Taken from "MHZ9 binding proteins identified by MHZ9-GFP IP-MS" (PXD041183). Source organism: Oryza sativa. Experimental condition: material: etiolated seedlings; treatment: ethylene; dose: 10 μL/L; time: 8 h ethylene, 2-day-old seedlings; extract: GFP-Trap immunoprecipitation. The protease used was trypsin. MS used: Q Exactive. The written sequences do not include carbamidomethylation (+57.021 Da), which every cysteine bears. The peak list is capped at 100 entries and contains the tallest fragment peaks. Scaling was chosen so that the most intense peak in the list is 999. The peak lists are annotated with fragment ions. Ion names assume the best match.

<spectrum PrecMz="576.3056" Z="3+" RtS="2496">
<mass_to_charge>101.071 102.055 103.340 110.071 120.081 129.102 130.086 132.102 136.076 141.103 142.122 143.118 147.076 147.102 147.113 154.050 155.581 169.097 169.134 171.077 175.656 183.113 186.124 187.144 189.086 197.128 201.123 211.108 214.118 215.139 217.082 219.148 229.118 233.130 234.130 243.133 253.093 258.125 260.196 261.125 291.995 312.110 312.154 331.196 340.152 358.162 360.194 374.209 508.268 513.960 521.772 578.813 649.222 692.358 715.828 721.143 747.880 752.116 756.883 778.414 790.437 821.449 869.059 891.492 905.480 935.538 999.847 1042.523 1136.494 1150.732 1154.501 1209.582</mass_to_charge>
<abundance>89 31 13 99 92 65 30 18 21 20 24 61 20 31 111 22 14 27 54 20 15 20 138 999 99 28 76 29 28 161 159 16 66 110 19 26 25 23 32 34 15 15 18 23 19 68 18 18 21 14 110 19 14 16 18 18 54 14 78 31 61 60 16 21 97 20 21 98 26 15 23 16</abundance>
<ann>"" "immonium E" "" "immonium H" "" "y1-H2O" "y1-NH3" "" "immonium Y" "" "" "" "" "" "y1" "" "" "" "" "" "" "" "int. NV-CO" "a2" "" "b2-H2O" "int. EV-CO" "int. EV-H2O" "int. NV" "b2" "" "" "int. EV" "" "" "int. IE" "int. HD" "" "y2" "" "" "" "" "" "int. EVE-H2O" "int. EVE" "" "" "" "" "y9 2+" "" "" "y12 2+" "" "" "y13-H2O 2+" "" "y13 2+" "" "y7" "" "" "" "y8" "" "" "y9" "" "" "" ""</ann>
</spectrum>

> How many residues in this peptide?
15 residues long.

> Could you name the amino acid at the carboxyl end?
K (lysine).

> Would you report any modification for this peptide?
No.

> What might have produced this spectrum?
TIEVEIHDGPYNVIK (prob. 99%)

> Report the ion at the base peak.
That peak, m/z 187.144, is a2: the first 2 residues (TI), charge 1+, minus CO.